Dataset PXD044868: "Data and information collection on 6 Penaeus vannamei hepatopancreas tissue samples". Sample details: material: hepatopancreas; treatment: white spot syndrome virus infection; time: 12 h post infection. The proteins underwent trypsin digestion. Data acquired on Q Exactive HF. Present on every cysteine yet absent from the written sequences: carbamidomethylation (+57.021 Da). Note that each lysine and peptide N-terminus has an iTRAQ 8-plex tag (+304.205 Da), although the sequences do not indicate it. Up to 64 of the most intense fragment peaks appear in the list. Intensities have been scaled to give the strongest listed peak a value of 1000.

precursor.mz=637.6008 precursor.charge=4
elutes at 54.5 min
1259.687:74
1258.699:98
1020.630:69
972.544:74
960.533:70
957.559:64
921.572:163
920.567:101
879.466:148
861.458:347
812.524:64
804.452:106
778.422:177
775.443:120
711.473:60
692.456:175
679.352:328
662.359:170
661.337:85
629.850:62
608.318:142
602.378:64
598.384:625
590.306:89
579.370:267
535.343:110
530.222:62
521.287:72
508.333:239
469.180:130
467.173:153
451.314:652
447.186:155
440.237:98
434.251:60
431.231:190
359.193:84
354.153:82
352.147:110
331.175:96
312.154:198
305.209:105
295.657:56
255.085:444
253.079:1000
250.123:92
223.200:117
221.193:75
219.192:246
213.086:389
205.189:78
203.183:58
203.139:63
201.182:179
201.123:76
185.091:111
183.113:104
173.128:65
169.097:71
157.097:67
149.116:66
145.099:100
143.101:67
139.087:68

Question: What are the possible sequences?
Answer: SESAVTVPDVPSFDTLFK, 0.99

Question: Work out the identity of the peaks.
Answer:
m/z 451.314: y1
m/z 598.384: y2
m/z 711.473: y3
m/z 812.524: y4
m/z 1258.699: y8
m/z 629.850: y8++
m/z 521.287: b2
m/z 608.318: b3
m/z 679.352: b4
m/z 778.422: b5
m/z 879.466: b6
m/z 590.306: b3-H2O
m/z 661.337: b4-H2O
m/z 861.458: b6-H2O
m/z 960.533: b7-H2O
m/z 312.154: internal VPD
m/z 359.193: internal SAVT
m/z 447.186: internal PSFD

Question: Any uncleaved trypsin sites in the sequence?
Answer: Missed sites: 0.